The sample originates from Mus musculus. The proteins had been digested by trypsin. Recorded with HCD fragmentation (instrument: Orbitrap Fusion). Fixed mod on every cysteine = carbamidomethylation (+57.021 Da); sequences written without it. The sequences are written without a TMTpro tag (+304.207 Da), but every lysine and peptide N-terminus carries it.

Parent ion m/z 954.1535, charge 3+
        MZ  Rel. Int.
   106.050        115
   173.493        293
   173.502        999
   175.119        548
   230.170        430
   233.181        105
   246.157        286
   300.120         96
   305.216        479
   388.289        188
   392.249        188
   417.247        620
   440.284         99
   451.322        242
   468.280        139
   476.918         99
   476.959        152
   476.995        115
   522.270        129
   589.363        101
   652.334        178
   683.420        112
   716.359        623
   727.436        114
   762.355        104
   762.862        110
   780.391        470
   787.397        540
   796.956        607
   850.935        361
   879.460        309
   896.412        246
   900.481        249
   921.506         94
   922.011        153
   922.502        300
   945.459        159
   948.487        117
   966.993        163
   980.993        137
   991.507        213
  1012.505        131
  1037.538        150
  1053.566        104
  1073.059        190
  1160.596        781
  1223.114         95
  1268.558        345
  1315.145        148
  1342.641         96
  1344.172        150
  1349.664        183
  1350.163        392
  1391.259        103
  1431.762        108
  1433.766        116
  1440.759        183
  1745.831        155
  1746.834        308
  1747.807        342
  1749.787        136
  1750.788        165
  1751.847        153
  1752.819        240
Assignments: 175.12 [y1 +R] | 417.25 [y3 +LE] | 716.36 [y6 +PSD] | 787.40 [y7 +A] | 900.48 [y8 +I] | 1160.60 [y10 +PY] | 796.96 [y11++ +K] | 991.51 [y15++] | 392.25 [b1 +S] | 652.33 [b3 +ME] | 780.39 [b4 +Q] | 879.46 [b5 +V] | 1268.56 [b9] | 850.94 [b10++ +K] | 980.99 [b12++ +PY] | 1037.54 [b13++ +I] | 1073.06 [b14++ +A] | 948.49 [precursor-NH3+++] | 300.12 [internal-PSD] | 305.22 [cleaved tag]
Match: SMEQVCGGDKPYIAPSDLER
Est. probability: 99%
Close rivals: -
Mass error: -0.2 ppm
Bond coverage: 11 of 19
From protein: Atlastin-2 (Atl2, Q6PA06)
Organism: Mus musculus
Order not fixed by the main ion series: M2-E3, C6-D9, P11-Y12, P15-D17, L18-E19